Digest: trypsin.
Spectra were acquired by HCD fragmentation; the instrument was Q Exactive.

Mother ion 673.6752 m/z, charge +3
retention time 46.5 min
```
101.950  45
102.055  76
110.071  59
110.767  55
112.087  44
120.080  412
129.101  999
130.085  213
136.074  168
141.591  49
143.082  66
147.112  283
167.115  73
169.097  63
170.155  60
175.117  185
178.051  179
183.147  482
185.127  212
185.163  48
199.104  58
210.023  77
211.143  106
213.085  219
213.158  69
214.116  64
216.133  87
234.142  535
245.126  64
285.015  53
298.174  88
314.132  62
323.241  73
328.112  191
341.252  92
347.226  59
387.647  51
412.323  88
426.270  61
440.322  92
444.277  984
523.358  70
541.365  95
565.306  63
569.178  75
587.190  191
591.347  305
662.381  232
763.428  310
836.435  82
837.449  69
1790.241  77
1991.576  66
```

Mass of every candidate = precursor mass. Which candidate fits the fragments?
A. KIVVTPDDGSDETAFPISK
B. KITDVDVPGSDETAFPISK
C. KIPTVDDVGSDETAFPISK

Chosen: A (KIVVTPDDGSDETAFPISK). Matched b and y ions by option: 10 for A, 7 for B and 7 for C.

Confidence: 99%
Peak annotations:
- 147.11: y1
- 234.14: y2
- 347.23: y3
- 444.28: y4
- 591.35: y5
- 662.38: y6
- 763.43: y7
- 341.25: b3
- 440.32: b4
- 541.37: b5
- 129.10: y1-H2O
- 130.09: y1-NH3
- 216.13: y2-H2O
- 426.27: y4-H2O
- 323.24: b3-H2O
- 523.36: b5-H2O
- 412.32: a4
- 183.15: internal PI-CO
- 185.16: internal IV-CO
- 199.10: internal TP
- 211.14: internal PI
- 213.09: internal PD
- 213.16: internal IV
- 245.13: internal FP
- 298.17: internal VTP
- 314.13: internal TPD
- 328.11: internal PDD
- 587.19: internal PDDGSD
- 102.06: imm. E
- 120.08: imm. F